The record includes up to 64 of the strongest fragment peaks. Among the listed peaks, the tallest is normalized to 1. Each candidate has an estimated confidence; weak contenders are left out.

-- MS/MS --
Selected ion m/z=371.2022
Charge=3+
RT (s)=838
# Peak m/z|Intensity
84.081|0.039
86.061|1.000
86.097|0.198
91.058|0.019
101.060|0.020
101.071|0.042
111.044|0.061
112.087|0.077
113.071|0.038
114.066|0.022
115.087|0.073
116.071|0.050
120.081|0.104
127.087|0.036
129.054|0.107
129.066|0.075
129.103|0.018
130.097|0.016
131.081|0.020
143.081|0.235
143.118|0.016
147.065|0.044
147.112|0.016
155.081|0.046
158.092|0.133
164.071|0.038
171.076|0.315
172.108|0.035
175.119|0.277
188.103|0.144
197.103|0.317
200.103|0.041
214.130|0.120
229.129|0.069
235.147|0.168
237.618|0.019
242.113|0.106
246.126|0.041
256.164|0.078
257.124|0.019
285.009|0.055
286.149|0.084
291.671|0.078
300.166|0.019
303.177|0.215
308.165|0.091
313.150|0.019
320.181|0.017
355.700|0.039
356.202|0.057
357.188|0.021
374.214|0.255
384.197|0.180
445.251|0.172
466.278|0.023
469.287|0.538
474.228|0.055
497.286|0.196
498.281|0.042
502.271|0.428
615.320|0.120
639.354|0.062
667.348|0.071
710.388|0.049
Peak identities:
L/I immonium 86.10
GA-CO internal 101.07
R-NH3 immonium 112.09
AA-CO internal 115.09
GA internal 129.07
AA internal 143.08
y1-NH3 158.09
P[+15.9949]G internal 171.08
y1 175.12
b2-NH3 197.10
GAA internal 200.10
b2 214.13
y2-NH3 229.13
P[+15.9949]GA internal 242.11
GAAG internal 257.12
y3-NH3 286.15
y3 303.18
y7²⁺ 308.17
P[+15.9949]GAA internal 313.15
y4-H2O 356.20
y4-NH3 357.19
y4 374.21
b4 384.20
y5 445.25
a5 469.29
b5 497.29
y6 502.27
y7 615.32
a7 639.35
b7 667.35
Ranked matches:
1) GRP[+15.9949]GLP[+15.9949]GAAGAR [75%]
Precursor neutral mass: 1110.585 Da

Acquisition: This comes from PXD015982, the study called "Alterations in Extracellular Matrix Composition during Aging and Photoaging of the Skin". The sample was sourced from Homo sapiens. Conditions of this sample: material: skin, inner arm (sun-protected). Cleavage enzyme: trypsin. For these measurements the instrument was LTQ Orbitrap Velos.